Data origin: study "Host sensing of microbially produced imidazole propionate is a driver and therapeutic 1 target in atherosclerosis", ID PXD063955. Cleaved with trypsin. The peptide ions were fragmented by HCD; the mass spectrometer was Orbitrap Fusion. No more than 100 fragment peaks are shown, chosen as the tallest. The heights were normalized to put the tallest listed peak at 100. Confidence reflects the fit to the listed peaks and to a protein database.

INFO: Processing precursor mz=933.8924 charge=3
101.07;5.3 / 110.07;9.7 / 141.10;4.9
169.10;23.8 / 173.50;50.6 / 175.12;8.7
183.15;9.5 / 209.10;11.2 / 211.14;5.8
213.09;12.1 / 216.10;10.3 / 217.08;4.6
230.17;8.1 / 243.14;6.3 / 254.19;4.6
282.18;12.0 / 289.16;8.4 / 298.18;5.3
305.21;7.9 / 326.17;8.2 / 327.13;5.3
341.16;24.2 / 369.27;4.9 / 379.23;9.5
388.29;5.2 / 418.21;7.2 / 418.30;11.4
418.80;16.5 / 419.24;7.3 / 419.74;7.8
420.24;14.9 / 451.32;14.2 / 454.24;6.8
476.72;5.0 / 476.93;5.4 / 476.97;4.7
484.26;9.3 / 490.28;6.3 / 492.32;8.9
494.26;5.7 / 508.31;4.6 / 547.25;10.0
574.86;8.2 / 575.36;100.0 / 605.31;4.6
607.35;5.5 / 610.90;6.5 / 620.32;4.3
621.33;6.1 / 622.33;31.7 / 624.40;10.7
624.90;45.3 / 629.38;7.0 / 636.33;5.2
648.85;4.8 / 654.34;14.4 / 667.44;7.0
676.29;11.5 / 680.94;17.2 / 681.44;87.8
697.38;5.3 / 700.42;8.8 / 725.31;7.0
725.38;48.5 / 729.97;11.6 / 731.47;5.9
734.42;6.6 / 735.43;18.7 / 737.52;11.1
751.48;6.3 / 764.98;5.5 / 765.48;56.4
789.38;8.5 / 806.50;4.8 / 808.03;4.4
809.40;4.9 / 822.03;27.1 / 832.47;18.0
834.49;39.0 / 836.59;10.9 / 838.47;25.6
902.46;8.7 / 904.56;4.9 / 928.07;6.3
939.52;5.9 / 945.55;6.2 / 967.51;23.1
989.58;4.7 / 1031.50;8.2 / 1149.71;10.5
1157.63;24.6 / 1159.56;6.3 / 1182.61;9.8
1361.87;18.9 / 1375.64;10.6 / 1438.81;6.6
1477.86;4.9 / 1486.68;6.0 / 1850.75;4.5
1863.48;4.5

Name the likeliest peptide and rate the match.
(tmtpro)-K(tmtpro)VPTDVLPALPDIPLPAIHAN
Est. probability: 99%

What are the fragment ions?
- 575.36: b5 2+
- 681.44: b7 2+
- 765.48: b9 2+
- 624.90: b6 2+
- 622.33: y6
- 822.03: b10 2+
- 1157.63: y11
- 341.16: y3
- 169.10: PA internal
- 1361.87: b7
- 735.43: y7
- 832.47: y8
- 418.80: b2 2+
- 213.09: PD internal
- 282.18: LPA internal
- 729.97: b8 2+
- 209.10: HA internal
- 737.52: b1
- 836.59: b2
- 1149.71: b5
- 110.07: H immonium
- 379.23: PALP internal
- 183.15: LP-CO internal
- 492.32: PLPAI internal
- 326.17: LPD internal
- 305.21: whole tag
- 419.24: PAIH internal
- 629.38: PLPAIH internal
- 454.24: y4
- 1438.81: y14
- 928.07: b12 2+
- 490.28: PAIHA internal
- 945.55: y9
- 211.14: LP internal
- 494.26: PALPD internal
- 607.35: PALPDI internal
- 298.18: VPT internal
- 141.10: PA-CO internal
- 369.27: b1 2+
- 217.08: TD internal
- 605.31: y6-NH3

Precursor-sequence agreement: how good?
The calculated m/z comes out at 933.8925, for an error of -0.1 ppm.

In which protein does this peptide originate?
Elongin-A (Eloa, Q8CB77), residues 473 to 493.